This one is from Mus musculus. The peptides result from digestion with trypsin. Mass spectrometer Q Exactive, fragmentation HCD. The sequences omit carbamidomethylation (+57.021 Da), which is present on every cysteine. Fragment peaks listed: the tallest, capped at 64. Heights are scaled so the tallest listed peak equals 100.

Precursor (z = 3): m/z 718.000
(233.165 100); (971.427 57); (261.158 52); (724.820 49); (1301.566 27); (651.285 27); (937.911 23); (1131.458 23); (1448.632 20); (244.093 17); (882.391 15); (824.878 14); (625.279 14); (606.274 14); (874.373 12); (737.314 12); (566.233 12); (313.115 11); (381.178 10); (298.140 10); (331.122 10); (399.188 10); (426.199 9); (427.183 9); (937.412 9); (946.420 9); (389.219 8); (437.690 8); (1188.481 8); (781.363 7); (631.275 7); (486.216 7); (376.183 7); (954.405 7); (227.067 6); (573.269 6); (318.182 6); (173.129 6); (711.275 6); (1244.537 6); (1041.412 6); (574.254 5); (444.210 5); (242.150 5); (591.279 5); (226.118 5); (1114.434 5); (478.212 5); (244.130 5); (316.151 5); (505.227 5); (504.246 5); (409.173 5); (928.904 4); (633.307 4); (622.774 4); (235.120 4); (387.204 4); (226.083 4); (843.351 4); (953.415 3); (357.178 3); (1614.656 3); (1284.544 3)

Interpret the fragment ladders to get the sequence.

The precursor at m/z 718.000, charge 3+, has a neutral mass of 2150.978 Da.

Starting from water plus a proton (19.018), the y series reads from the C-terminus:
y(n) 376.183: +357.165 = residues not identified by this step
y(n) 505.227: +129.044 = E
y(n) 606.274: +101.047 = T
y(n) 737.314: +131.040 = M
y(n) 874.373: +137.059 = H
y(n) 971.427: +97.054 = P
y(n) 1131.458: +160.031 = C(+57.02)
y(n) 1244.537: +113.079 = L/I
y(n) 1301.566: +57.029 = G
y(n) 1448.632: +147.066 = F
Mass difference, last y ion to MH+: 703.35 = residues not identified by this step

b ladder (N-terminus first), start = proton (1.007):
b2 261.158: +260.151 = possibly F + L/I (order not shown)
b3 389.219: +128.061 = Q
b4 504.246: +115.027 = D
b5 591.279: +87.033 = S

b 591.279 plus y 1448.632 differs from the neutral mass plus two protons by 113.08 = L/I

These steps get as far as <gap 260.151>QDSLFGLCPHMTE<gap 357.165>, leaving the gaps open. Mass does not tell L from I, so L stands for either.

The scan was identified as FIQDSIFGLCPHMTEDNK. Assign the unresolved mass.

The gap of 260.151 is FI, calculated 260.152.
The gap of 357.165 is DNK, calculated 357.165.
Peptide mass: 2150.977 Da (calculated).

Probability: 0.99
Peak identities: 233.17 is a2, 235.12 is int(PH), 242.15 is int(IQ), 244.09 is int(QD), 244.13 is y2-17, 261.16 is b2, 298.14 is int(DSI-18), 316.15 is int(DSI), 318.18 is int(IFG), 357.18 is int(IQD), 376.18 is y3, 389.22 is b3, 437.69 is y7^2+, 444.21 is int(IQDS), 478.21 is int(FGLC), 486.22 is y8^2+, 504.25 is b4, 505.23 is y4, 566.23 is y9^2+, 573.27 is b5-18, 574.25 is b5-17, 591.28 is b5, 606.27 is y5, 622.77 is y10^2+, 651.29 is y11^2+, 711.28 is int(PHMTED), 724.82 is y12^2+, 737.31 is y6, 781.36 is y13^2+, 824.88 is y14^2+, 874.37 is y7, 882.39 is y15^2+, 937.41 is b16-18^2+, 937.91 is b16-17^2+, 946.42 is b16^2+, 953.42 is y8-18, 954.41 is y8-17, 971.43 is y8, 1114.43 is y9-17, 1131.46 is y9, 1244.54 is y10, 1284.54 is y11-17, 1301.57 is y11, 1448.63 is y12